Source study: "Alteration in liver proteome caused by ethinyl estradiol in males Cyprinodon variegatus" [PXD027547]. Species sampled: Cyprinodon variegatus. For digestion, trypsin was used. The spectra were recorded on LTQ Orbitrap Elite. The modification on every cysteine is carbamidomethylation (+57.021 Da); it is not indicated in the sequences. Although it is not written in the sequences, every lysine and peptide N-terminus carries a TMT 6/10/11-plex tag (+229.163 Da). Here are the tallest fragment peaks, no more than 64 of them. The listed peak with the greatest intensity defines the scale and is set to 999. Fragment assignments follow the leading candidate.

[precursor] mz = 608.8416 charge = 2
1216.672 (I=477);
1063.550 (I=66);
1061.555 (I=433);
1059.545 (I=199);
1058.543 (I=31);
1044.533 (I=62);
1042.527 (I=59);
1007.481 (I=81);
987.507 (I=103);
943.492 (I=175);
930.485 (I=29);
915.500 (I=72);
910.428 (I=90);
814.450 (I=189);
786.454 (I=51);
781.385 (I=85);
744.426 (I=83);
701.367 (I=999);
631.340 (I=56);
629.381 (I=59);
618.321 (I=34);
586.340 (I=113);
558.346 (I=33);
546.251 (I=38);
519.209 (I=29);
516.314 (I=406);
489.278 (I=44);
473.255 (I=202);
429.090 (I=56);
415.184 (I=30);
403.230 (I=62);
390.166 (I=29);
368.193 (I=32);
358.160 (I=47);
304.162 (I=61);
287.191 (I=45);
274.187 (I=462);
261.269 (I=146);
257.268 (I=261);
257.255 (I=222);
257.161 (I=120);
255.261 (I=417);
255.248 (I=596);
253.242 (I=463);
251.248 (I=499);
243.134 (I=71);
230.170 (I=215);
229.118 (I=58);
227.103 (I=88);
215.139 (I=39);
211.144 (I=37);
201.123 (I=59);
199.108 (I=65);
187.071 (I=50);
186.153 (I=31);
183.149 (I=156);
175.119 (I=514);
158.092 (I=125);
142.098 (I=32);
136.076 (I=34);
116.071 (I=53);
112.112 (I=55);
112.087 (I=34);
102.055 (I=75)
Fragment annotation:
y1 +R: 175.119
y2 +V: 274.187
y3 +E: 403.230
y4 +L: 516.314
y5 +D: 631.340
y6 +L: 744.426
y8 +GE: 930.485
b1 +G: 287.191
b3 +GE: 473.255
b4 +L: 586.340
b5 +D: 701.367
b6 +L: 814.450
b7 +E: 943.492
y1-NH3: 158.092
y2-NH3: 257.161
a4: 558.346
a6: 786.454
a7: 915.500
p: 1216.672
internal-ELD: 358.160
internal-GELD: 415.184
E immonium: 102.055
R-NH3 immonium: 112.087
tag ion: 230.170
Likeliest peptide: GGELDLEVR
Match confidence: firm
Mods: only the fixed ones
Molecular formula: C49[13C]4H90N13[15N]O18
Precursor error: +2.0 ppm
Bond coverage: 7 of 8
Observed mass: 1215.669 Da
Stretches of unproven order: G2-E3